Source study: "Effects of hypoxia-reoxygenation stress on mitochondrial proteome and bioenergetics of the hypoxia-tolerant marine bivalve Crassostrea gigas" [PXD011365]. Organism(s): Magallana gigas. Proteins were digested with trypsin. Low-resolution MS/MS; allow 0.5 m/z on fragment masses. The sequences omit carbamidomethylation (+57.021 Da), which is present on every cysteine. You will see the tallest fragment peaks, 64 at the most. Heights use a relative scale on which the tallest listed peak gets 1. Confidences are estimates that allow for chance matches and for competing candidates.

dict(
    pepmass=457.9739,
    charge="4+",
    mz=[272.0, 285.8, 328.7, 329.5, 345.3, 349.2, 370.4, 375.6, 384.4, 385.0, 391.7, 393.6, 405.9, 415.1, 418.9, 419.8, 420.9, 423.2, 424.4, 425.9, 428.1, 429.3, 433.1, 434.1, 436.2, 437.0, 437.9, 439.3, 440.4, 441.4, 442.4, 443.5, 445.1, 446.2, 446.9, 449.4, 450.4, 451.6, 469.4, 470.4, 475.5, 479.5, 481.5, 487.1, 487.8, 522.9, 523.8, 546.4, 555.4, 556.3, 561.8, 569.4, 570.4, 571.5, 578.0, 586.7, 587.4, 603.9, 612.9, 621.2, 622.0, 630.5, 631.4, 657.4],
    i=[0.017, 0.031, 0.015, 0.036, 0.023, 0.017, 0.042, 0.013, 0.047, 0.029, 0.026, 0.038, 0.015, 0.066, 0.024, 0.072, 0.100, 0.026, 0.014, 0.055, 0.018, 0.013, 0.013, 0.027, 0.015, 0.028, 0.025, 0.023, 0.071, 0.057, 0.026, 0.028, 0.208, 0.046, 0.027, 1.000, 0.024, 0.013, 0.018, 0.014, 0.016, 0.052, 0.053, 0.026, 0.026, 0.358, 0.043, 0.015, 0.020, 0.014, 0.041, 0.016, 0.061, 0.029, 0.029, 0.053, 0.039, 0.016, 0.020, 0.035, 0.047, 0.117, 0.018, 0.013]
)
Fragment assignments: 522.9 -> y8^2, 630.5 -> y10^2 +SQ, 420.9 -> y10^3, 370.4 -> b3 +KLQ, 570.4 -> b5 +AE, 571.5 -> b5 isotope
Best match: KLQAESQSEKDM[Oxidation]YQK - firm, 99%
Modified residues: oxidation on M12
Elemental formula: C76H125N21O29S
Share of listed intensity explained: 20%
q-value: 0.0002
Measured neutral mass: 1827.866 Da
Stretches of unproven order: K1-Q3, A4-E5, S6-Q7, S8-K15